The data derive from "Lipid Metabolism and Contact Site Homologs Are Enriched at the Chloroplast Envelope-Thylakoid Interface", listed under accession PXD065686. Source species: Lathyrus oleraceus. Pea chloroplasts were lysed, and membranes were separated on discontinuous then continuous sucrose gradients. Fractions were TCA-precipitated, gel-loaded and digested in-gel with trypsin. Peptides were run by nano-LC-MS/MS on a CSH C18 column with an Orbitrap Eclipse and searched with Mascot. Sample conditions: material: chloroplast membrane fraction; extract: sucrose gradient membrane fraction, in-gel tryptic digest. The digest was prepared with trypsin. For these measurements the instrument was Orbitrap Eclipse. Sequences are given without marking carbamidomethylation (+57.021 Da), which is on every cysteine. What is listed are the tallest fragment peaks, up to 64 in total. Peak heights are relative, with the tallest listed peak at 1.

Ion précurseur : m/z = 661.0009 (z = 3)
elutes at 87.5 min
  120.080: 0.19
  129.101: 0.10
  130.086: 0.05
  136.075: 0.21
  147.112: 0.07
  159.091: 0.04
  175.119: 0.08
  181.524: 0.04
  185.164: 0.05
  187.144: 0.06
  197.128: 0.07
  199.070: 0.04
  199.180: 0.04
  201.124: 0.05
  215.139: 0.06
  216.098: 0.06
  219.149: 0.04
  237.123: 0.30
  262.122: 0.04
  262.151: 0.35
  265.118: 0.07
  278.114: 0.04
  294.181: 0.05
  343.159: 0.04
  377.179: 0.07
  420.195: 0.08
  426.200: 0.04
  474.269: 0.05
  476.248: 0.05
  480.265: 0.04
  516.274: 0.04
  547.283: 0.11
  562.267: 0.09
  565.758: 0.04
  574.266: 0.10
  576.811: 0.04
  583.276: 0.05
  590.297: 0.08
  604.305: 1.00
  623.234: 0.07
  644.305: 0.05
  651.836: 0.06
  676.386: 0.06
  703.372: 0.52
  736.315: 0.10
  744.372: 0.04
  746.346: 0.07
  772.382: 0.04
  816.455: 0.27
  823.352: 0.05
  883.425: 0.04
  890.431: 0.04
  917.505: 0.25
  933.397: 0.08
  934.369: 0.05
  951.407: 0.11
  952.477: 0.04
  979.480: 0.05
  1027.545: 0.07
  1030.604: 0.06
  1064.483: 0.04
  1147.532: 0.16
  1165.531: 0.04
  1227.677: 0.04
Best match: TYENDLSQLTLVGAVDSR
Posterior probability: 0.99
Modifications: none
Share of listed intensity explained: 69%
Protein: Uncharacterized protein (KIW84_015369, A0A9D5BQC6)
Location: 76-93
Taxon: Pisum sativum
Measured neutral mass: 1979.981 Da
Peak labels: y6 = 604.305; y7 = 703.372; y2 = 262.151; a2 = 237.123; y8 = 816.455; y9 = 917.505; Imm-Y = 136.075; b10-H2O = 1147.532; b8 = 951.407; y5 = 547.283; b6 = 736.315; y1 = 175.119; b8-H2O = 933.397; internal LT-H2O = 197.128; b5 = 623.234; b2 = 265.118; y3 = 377.179; internal LT-CO = 187.144; y10 = 1030.604; internal LT = 215.139; internal SQ = 216.098; internal LS = 201.124; b7 = 823.352; y4 = 476.248; b8-NH3 = 934.369; b10 = 1165.531; b9 = 1064.483; y12-H2O = 1227.677; internal NDL = 343.159